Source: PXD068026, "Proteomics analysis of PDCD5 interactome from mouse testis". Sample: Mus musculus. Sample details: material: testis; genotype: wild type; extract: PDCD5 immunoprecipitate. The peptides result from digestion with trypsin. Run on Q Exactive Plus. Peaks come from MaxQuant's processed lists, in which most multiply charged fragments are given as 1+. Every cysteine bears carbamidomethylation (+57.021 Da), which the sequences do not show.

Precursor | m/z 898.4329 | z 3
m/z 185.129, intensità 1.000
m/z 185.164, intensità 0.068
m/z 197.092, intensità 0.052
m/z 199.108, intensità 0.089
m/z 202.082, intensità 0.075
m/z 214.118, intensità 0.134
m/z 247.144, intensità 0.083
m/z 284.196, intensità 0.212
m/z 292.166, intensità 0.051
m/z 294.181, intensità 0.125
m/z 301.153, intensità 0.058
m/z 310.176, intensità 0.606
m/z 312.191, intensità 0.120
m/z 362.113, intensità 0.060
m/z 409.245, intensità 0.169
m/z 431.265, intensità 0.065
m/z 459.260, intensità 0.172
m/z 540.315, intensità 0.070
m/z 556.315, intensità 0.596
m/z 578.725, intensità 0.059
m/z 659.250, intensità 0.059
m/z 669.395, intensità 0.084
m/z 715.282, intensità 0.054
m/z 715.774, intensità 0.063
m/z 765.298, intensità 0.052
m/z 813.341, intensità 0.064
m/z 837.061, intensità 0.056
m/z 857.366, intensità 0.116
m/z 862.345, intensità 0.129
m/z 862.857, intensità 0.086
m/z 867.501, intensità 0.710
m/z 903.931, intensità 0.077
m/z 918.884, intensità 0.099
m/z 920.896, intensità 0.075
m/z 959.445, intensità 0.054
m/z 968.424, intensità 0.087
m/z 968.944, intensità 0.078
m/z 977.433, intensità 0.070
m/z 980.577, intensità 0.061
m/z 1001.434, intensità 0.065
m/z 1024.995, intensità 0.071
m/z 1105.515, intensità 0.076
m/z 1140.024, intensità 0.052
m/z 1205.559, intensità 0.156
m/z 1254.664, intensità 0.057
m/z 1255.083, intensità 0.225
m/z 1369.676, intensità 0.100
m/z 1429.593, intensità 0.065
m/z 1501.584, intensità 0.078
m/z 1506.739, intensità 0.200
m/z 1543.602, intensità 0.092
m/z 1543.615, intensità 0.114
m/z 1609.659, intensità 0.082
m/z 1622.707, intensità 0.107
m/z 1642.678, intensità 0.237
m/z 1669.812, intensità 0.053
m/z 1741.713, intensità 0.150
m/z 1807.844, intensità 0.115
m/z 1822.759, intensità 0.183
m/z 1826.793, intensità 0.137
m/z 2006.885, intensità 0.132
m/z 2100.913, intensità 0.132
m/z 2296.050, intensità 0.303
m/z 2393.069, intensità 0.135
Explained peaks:
185.129,b_2
199.108,internal PT
202.082,internal NS
214.118,internal VN
247.144,internal FV
284.196,b_3
292.166,y_2-H2O
294.181,internal LPT-H2O
310.176,y_2
312.191,internal LPT
362.113,internal NSC
409.245,y_3
459.260,internal PTIF
556.315,y_4
669.395,y_5
837.061,y_20^3+
857.366,b_14^2+
867.501,y_7
903.931,y_14^2+
959.445,y_15-H2O^2+
980.577,y_8
1024.995,y_16^2+
1140.024,y_18-NH3^2+
1205.559,y_19^2+
1254.664,y_10
1255.083,y_20^2+
1369.676,y_11
1506.739,y_12
1669.812,y_13
1826.793,b_15
2006.885,b_17-H2O
2296.050,y_18
2393.069,y_19-NH3
Top candidate: AIVNSCIEHYHDNCLPTIFVYK, probability 99%
Monoisotopic mass: 2692.2778 Da
Intensity explained: 69%
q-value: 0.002